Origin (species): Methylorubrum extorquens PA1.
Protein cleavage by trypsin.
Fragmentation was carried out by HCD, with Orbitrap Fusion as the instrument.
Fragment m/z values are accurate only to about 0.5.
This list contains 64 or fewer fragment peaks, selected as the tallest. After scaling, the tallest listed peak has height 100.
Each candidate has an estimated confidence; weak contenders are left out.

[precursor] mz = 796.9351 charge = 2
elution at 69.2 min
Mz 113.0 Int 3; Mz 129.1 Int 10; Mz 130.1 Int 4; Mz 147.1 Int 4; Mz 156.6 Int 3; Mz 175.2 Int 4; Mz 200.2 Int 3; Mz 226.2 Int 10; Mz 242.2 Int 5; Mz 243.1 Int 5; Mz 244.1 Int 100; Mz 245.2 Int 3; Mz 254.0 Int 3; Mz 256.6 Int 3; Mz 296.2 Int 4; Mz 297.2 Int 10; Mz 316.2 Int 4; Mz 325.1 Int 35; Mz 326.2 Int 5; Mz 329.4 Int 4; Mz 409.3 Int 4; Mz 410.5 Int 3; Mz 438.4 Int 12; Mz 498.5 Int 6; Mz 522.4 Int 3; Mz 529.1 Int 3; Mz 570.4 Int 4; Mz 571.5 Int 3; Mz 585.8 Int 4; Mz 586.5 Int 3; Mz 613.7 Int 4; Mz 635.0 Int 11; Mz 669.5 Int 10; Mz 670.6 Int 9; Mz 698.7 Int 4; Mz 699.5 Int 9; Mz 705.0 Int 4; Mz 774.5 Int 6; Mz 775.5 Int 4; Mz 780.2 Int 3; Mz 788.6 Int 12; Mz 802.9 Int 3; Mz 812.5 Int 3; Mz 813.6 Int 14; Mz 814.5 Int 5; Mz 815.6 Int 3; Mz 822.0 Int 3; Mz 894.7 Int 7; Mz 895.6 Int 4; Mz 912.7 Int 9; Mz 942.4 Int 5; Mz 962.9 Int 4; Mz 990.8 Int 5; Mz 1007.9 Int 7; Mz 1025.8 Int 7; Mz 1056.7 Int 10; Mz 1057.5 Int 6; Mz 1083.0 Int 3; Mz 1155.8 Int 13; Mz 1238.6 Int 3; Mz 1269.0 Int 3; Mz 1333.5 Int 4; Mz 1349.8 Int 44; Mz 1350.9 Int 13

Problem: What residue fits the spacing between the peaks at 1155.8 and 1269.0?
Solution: Spacing 113.2 -> leucine or isoleucine (L/I), residue mass 113.1.

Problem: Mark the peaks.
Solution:
m/z 147.1: y1 +K
m/z 244.1: y2 +P
m/z 586.5: y6
m/z 699.5: y7 +L
m/z 1056.7: y10 +NKD
m/z 1155.8: y11 +V
m/z 1269.0: y12 +L
m/z 635.0: y12 2+
m/z 325.1: b4
m/z 438.4: b5 +L
m/z 894.7: b9
m/z 1349.8: b14
m/z 129.1: y1-H2O
m/z 226.2: a3
m/z 297.2: a4
m/z 895.6: b9 isotope
m/z 1057.5: y10 isotope
m/z 1350.9: b14 isotope

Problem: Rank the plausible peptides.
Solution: (pyro)-QAAALVNKDLGGLDPK, high

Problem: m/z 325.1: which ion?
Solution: m/z 325.1 = b4; the first 4 residues (QAAA), charge 1+.

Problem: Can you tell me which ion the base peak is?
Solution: m/z 244.1, ion y2, the last 2 residues (PK), charge 1+.